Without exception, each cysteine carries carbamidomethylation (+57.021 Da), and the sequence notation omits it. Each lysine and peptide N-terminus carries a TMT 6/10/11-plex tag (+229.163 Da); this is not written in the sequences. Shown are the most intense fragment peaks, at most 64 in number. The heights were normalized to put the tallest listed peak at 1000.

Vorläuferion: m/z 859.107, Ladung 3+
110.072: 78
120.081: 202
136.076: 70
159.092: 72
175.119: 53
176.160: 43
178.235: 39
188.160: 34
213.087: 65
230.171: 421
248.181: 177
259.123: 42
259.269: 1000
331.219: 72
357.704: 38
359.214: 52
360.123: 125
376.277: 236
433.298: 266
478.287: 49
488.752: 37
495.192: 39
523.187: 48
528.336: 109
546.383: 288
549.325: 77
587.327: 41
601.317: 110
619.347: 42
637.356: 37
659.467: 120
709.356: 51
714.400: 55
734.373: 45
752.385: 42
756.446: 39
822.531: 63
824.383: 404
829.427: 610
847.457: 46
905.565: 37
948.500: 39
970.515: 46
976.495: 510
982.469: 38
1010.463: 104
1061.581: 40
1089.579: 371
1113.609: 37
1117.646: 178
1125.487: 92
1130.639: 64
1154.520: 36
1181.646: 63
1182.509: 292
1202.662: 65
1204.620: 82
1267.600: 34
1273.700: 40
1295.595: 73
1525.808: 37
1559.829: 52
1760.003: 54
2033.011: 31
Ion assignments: 376.277 -> y1 | 433.298 -> y2 | 546.383 -> y3 | 659.467 -> y4 | 822.531 -> y5 | 1181.646 -> y8 | 331.219 -> b1 | 478.287 -> b2 | 549.325 -> b3 | 709.356 -> b4 | 824.383 -> b5 | 1010.463 -> b6 | 1125.487 -> b7 | 1182.509 -> b8 | 1295.595 -> b9 | 905.565 -> y6-64 | 1117.646 -> y8-64 | 982.469 -> a6 | 1154.520 -> a8 | 1267.600 -> a9 | 360.123 -> internal PDM[Oxidation] | 523.187 -> internal PDM[Oxidation]Y | 120.081 -> immonium F | 136.076 -> immonium Y | 159.092 -> immonium W | 230.171 -> tag ion
Assignment: TFACDWDGIVPDM[Oxidation]YILGK - confident, 99%
Molecular formula: C112[13C]8H181N23[15N]2O33S2 | Calculated mass: 2574.2904 Da | From protein: Ornithine aminotransferase (rocD, P38021) | Residues: 241-258

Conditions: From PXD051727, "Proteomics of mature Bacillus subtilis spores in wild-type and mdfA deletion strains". The sample derives from Bacillus subtilis PY79. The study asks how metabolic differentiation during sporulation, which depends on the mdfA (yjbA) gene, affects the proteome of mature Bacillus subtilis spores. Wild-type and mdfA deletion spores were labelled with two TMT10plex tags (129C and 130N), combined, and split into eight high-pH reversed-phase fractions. Sample details: strain: PY79; material: mature spores; extract: high pH reversed-phase peptide fraction; fraction: 5. Digestion enzyme: trypsin. The experiment used Orbitrap Fusion as its mass spectrometer.